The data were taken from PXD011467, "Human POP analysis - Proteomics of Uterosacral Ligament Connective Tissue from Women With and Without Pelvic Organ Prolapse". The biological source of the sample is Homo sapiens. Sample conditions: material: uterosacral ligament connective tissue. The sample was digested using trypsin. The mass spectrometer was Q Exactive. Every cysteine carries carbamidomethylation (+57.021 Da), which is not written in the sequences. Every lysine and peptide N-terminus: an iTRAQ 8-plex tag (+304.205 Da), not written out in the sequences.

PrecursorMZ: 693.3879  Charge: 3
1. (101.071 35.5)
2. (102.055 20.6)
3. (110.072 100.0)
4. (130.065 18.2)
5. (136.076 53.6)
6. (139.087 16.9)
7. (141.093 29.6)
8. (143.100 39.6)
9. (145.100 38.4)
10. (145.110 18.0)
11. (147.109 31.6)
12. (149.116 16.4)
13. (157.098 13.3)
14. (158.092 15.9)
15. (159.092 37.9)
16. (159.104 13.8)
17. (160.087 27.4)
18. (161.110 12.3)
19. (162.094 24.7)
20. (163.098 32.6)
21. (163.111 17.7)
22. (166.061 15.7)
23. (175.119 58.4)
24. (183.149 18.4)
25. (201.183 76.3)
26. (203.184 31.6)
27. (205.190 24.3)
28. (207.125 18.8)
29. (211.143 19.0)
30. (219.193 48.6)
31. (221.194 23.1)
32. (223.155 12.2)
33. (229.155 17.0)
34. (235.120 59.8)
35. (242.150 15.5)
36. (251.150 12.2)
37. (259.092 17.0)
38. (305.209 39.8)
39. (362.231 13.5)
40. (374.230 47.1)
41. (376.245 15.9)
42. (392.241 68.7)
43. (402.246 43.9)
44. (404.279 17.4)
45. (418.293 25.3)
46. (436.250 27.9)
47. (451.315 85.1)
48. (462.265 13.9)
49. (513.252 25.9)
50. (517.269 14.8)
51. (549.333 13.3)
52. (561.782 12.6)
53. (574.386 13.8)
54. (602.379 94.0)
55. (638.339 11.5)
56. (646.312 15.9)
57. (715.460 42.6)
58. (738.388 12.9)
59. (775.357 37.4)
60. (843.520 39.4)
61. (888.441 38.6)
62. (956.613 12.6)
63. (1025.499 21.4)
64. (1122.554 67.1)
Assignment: SPLLQLPHIEEDNLR (confidence 0.99)
Formula: C85[13C]7H152N25[15N]O28 | Theoretical neutral mass: 2077.1475 Da | Intensity explained: 40% | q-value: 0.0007 | Residues the ladder does not order: P2-L3, N13-L14
Ion assignments: {"175.119": "y1", "402.246": "y3", "517.269": "y4", "646.312": "y5", "775.357": "y6", "888.441": "y7", "1025.499": "y8", "513.252": "y8++", "1122.554": "y9", "561.782": "y9++", "392.241": "b1", "602.379": "b3", "715.460": "b4", "843.520": "b5", "956.613": "b6", "158.092": "y1-NH3", "574.386": "a3", "101.071": "Q immonium", "102.055": "E immonium", "110.072": "H immonium"}